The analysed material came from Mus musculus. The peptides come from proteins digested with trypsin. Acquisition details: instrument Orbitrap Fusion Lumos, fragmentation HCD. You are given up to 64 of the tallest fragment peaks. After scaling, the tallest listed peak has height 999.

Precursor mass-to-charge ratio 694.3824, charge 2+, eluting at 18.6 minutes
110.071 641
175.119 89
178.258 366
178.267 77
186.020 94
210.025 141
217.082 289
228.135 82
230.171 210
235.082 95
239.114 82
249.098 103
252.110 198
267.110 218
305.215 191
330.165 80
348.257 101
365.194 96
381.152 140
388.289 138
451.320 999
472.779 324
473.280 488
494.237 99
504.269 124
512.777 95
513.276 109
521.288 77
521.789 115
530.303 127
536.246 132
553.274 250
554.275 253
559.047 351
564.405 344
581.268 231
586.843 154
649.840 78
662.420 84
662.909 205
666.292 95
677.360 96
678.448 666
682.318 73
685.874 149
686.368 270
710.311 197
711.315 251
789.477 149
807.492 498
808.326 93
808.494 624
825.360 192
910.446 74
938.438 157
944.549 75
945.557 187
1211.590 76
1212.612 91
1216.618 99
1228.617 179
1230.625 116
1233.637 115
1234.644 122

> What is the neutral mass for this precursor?
With 1.00728 as the proton mass, (m/z − 1.00728) × 2 = 1386.750 Da.

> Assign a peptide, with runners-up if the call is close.
  TDLNHENLK(tmtpro) - confident

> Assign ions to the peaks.
451.320 [y1], 564.405 [y2], 678.448 [y3], 807.492 [y4], 944.549 [y5], 472.779 [y5^2], 217.082 [b2], 330.165 [b3], 581.268 [b5], 710.311 [b6], 789.477 [y4-18], 521.288 [y6-17^2], 553.274 [a5], 682.318 [a6], 365.194 [internal-LNH], 381.152 [internal-NHE], 494.237 [internal-LNHE], 110.071 [Imm-H], 305.215 [intact tag]